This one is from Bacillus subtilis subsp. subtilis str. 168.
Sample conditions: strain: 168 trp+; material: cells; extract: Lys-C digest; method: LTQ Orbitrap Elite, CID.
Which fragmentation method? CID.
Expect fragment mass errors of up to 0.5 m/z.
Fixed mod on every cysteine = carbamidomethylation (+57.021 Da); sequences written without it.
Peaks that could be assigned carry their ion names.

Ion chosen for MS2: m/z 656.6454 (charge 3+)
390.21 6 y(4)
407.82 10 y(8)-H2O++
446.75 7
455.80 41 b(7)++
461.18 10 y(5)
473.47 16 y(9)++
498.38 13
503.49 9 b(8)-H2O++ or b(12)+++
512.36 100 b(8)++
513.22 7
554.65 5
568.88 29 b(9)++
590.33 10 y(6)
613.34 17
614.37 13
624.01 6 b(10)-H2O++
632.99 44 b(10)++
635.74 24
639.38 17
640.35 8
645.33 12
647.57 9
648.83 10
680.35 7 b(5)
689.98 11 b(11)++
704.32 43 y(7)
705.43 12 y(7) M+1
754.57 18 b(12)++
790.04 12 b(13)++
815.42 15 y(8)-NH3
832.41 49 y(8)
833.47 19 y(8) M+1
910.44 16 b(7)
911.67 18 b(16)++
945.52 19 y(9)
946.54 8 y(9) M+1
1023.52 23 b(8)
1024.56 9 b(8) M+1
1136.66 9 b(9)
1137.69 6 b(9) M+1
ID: [+43.0058]-AHHYQTELIQNEAGGEK [low]
Neutral mass: 1966.914 Da